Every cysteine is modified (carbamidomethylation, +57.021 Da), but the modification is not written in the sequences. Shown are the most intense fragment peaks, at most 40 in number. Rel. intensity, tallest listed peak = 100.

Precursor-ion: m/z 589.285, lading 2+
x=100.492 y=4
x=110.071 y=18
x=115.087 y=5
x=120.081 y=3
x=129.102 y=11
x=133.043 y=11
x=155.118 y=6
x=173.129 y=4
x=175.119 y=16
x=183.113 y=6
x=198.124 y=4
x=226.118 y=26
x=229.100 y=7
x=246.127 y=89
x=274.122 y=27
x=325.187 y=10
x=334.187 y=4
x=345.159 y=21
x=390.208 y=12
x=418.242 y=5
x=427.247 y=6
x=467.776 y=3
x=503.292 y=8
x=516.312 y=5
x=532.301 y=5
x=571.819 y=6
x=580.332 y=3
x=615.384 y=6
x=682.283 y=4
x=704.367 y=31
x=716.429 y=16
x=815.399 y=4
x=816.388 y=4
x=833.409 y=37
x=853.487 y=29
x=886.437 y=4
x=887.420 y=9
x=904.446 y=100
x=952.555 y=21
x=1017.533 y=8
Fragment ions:
mz,ion
175.119,y1+
390.208,y4+
503.292,y5+
704.367,y7+
833.409,y8+
904.446,y9+
1017.533,y10+
274.122,b2+
345.159,b3+
815.399,y8-H2O+
816.388,y8-NH3+
886.437,y9-H2O+
887.420,y9-NH3+
133.043,a1+
246.127,a2+
Leading candidate: CLAENSLGSAR 99%
Modified residues: only the fixed ones | Chemical formula: C46H80N16O18S | Calculated mass: 1176.5557 Da | Share of listed intensity explained: 64% | Source protein: Neural cell adhesion molecule L1 (L1CAM, P32004) | Location: 312-322 | Protein's organism: Homo sapiens | Observed mass: 1176.555 Da

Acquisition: Sample species: Homo sapiens. The sample: material: right atrium biopsy; clinical group: mitral valve regurgitation; fraction: 10. The digest was prepared with trypsin. Data were collected with HCD fragmentation on Q Exactive.